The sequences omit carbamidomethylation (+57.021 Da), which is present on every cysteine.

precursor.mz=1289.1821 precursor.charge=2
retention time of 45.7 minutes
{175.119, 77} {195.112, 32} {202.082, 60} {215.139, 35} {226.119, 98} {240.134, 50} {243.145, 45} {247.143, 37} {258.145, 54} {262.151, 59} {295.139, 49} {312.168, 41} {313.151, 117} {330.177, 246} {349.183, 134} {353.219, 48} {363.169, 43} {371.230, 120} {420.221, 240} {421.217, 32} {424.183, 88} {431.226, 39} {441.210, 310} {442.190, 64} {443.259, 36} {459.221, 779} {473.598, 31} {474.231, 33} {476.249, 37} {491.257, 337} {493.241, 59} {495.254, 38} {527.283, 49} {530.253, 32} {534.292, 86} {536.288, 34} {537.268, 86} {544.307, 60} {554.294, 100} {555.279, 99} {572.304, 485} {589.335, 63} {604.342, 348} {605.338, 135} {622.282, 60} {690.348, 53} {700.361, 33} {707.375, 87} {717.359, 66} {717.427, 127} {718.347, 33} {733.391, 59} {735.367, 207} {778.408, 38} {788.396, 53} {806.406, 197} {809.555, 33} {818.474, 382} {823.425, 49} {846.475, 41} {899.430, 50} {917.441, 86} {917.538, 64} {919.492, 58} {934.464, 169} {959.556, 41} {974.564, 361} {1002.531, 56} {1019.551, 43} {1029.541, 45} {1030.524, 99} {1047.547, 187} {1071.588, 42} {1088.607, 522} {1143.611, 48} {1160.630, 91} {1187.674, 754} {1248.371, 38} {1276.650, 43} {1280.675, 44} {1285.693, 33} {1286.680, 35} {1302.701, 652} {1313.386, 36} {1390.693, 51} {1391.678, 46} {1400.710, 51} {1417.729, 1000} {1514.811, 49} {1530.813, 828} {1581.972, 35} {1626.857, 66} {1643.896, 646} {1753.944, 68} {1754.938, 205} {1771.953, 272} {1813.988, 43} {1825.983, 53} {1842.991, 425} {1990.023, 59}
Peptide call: SNKEIYAQLIDDVNGVTILAASSR, probability 0.99
Formula: C111H185N31O39
Monoisotopic mass: 2576.3446 Da
Explained intensity: 87%
Cleavages seen: 22 of 23
Protein: Large ribosomal subunit protein uL18 (rplR, A5FN05)
Position in protein: 34-57
Species: Flavobacterium johnsoniae
Peaks accounted for:
y14: 1417.729
y15: 1530.813
b4: 459.221
y12: 1187.674
y13: 1302.701
y16: 1643.896
y11: 1088.607
b5: 572.304
y18: 1842.991
y8: 818.474
y10: 974.564
y6: 604.342
y5: 491.257
b4-H2O: 441.210
y17: 1771.953
b3: 330.177
y4: 420.221
b6: 735.367
y17-NH3: 1754.938
b7: 806.406
b9: 1047.547
b8: 934.464
y3: 349.183
y7: 717.427
internal KEI: 371.230
b3-NH3: 313.151
b5-H2O: 554.294
b9-NH3: 1030.524
b5-NH3: 555.279
b10: 1160.630
a6: 707.375
internal KEIY: 534.292
b8-NH3: 917.441
y1: 175.119
y17-H2O: 1753.944
y16-NH3: 1626.857
b6-H2O: 717.359
b4-NH3: 442.190
y9: 917.538
a5: 544.307
b2: 202.082
y2: 262.151
internal KE: 258.145
b7-H2O: 788.396
b12: 1390.693
y14-NH3: 1400.710
internal KE-H2O: 240.134
internal KEI-H2O: 353.219
b10-NH3: 1143.611
b9-H2O: 1029.541
internal NK: 243.145
parent-NH3++: 1280.675
internal YAQ: 363.169
a9: 1019.551
y11-NH3: 1071.588
b3-H2O: 312.168
a4: 431.226
a7: 778.408
internal IYAQ: 476.249
internal TI: 215.139
y14-H2O++: 700.361
y5-NH3: 474.231
b6-NH3: 718.347

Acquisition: Sample species: Flavobacterium johnsoniae UW101. Conditions of this sample: strain: UW101; extract: SDS-PAGE gel bands, trypsin digest. Digestion enzyme: trypsin. Acquisition instrument: Orbitrap Fusion Lumos.